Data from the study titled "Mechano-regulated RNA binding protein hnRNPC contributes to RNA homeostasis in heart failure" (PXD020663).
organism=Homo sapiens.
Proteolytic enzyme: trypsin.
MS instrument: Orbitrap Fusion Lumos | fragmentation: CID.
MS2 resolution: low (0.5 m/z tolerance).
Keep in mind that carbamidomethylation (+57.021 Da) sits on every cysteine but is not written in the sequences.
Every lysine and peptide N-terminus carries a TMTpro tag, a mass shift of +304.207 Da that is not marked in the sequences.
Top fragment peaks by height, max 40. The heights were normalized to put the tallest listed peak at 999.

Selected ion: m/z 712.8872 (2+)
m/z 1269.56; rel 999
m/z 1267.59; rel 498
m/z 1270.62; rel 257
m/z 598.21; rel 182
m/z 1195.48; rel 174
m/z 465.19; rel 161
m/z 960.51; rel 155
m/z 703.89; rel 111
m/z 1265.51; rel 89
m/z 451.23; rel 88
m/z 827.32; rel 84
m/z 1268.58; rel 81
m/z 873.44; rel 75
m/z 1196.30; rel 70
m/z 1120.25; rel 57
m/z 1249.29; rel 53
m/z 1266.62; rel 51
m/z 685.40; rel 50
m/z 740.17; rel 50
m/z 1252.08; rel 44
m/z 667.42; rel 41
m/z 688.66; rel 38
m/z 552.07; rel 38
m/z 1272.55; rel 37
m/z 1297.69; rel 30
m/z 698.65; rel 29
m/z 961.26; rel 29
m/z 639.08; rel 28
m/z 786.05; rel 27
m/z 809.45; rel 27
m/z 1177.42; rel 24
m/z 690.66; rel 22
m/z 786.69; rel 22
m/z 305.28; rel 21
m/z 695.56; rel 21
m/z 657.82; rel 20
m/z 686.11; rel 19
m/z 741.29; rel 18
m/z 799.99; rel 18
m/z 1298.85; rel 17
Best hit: CSSTSFK
Confidence in the match: 0.99
Competing matches: none in contention
Modifications: only the fixed ones
Monoisotopic mass: 1423.7626 Da
Mass error: -2.0 ppm
Intensity explained: 28%
Species: Homo sapiens
Measured neutral mass: 1423.760 Da
Peaks accounted for: 451.23 -> y1, 598.21 -> y2, 685.40 -> y3, 873.44 -> y5, 960.51 -> y6, 465.19 -> b1, 552.07 -> b2, 740.17 -> b4, 827.32 -> b5, 667.42 -> y3-18, 809.45 -> b5-18, 703.89 -> parent-18^2, 741.29 -> b4 M+1